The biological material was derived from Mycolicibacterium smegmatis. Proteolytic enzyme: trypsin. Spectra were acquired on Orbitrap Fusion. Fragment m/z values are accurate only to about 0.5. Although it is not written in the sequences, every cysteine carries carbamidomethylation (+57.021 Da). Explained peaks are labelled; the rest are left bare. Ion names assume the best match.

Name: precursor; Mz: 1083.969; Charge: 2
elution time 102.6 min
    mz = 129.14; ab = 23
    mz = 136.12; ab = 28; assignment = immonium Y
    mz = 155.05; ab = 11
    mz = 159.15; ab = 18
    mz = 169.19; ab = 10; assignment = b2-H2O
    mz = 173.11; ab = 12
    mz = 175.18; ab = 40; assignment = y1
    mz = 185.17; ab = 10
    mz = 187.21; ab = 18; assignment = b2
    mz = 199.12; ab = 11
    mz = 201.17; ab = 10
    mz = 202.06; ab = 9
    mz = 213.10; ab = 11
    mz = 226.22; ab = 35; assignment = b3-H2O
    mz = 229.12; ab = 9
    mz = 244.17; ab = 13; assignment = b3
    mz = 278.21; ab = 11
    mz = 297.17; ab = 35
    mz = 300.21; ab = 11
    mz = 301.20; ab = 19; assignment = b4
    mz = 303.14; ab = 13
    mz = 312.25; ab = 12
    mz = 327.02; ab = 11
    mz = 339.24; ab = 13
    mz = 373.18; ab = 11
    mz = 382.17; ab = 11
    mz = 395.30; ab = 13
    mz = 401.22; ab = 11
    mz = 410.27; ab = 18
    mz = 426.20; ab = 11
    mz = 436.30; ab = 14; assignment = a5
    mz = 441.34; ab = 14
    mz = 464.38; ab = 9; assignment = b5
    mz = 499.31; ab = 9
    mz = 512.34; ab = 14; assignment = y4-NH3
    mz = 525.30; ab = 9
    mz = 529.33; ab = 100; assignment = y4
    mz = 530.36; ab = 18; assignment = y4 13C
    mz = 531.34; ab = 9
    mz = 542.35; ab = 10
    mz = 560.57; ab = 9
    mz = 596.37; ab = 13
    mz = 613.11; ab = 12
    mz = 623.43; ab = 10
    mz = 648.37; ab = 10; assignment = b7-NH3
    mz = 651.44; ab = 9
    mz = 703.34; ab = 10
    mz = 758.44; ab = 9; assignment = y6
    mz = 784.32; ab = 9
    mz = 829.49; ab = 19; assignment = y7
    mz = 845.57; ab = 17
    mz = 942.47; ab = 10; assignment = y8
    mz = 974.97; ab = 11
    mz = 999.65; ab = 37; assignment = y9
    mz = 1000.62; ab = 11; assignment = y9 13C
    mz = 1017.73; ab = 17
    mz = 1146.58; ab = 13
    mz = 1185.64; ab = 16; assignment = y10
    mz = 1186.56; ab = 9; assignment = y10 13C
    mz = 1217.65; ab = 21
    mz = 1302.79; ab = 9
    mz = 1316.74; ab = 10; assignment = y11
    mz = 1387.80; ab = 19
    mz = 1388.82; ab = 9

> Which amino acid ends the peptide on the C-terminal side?
The residue is arginine (R).

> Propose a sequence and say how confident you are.
DAGGYNSADMWGLANDPAWR
Match probability: 99%

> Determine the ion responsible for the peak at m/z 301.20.
The peak at m/z 301.20 is the ion b4, which here means the first 4 residues (DAGG), charge 1+.

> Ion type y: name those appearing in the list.
y1, y4, y6, y7, y8, y9, y10 and y11.

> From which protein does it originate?
Acyl-CoA:diacylglycerol acyltransferase (MSMEI_6404, I7FNG4), residues 205 to 224.